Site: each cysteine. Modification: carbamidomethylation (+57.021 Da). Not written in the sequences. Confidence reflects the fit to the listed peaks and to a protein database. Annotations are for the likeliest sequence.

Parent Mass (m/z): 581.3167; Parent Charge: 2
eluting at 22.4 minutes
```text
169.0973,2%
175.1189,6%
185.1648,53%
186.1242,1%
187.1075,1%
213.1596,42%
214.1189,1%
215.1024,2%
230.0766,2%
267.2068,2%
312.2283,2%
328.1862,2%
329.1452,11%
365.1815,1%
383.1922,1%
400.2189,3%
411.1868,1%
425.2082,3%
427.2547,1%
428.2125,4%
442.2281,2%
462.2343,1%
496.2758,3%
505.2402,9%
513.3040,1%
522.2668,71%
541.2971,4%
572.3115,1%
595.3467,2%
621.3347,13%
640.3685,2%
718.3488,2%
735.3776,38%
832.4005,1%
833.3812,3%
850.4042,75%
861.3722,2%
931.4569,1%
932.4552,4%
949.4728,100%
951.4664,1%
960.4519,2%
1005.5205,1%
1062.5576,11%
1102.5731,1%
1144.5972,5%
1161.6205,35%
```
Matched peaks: [(175.1189, "y1"), (185.1648, "a2"), (186.1242, "int NV-CO"), (187.1075, "int VD-CO"), (213.1596, "b2"), (214.1189, "int NV"), (215.1024, "int VD"), (230.0766, "int DN"), (312.2283, "b3"), (328.1862, "int LVD"), (329.1452, "int VDN"), (427.2547, "b4"), (428.2125, "int VDNV"), (442.2281, "int LVDN"), (505.2402, "y4-NH3"), (513.3040, "a5"), (522.2668, "y4"), (541.2971, "b5"), (572.3115, "prec-H2O^2+"), (621.3347, "y5"), (640.3685, "b6"), (718.3488, "y6-NH3"), (735.3776, "y6"), (832.4005, "y7-H2O"), (833.3812, "y7-NH3"), (850.4042, "y7"), (931.4569, "y8-H2O"), (932.4552, "y8-NH3"), (949.4728, "y8"), (1062.5576, "y9"), (1161.6205, "prec")]
Interpretation: VLVDNVPSYR, 0.99
Mods: none | Molecular formula: C52H84N14O16 | Calculated monoisotopic mass: 1160.6190 Da | Error: -0.1 ppm | Bonds covered: 7 of 9 | Species: Acanthamoeba castellanii | Order not shown by the fragments: P7-Y9

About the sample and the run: Organism(s): Acanthamoeba castellanii str. Neff. Experimental condition: strain: Neff; material: purified mature cyst walls. Digested with trypsin.